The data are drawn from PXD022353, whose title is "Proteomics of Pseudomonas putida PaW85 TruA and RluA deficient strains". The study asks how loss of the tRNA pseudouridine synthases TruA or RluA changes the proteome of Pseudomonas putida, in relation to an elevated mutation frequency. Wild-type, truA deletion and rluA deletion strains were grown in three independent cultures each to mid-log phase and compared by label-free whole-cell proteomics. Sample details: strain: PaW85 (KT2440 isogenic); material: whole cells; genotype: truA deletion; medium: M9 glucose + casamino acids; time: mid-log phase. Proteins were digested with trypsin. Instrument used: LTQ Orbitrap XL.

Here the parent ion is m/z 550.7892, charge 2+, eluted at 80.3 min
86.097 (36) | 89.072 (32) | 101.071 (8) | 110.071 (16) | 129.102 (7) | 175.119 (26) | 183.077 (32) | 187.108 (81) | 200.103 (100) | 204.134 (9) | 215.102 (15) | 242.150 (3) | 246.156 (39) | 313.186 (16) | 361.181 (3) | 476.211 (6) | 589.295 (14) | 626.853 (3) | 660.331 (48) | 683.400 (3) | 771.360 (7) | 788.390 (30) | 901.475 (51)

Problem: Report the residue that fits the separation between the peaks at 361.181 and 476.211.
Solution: That is a gap of 115.030, so it matches aspartate (D) (residue mass 115.027).

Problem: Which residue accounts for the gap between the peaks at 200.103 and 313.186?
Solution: Gap 113.083: leucine or isoleucine (L/I), residue mass 113.084.

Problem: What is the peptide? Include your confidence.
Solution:
1. AQLQALDDAR (0.98)

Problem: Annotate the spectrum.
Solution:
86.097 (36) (Imm-L/I) | 89.072 (32) (unassigned) | 101.071 (8) (Imm-Q) | 110.071 (16) (unassigned) | 129.102 (7) (unassigned) | 175.119 (26) (y1) | 183.077 (32) (b2-NH3) | 187.108 (81) (unassigned) | 200.103 (100) (b2) | 204.134 (9) (unassigned) | 215.102 (15) (unassigned) | 242.150 (3) (internal QL) | 246.156 (39) (y2) | 313.186 (16) (b3) | 361.181 (3) (y3) | 476.211 (6) (y4) | 589.295 (14) (y5) | 626.853 (3) (unassigned) | 660.331 (48) (y6) | 683.400 (3) (unassigned) | 771.360 (7) (y7-NH3) | 788.390 (30) (y7) | 901.475 (51) (y8)

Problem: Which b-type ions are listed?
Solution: b2 and b3.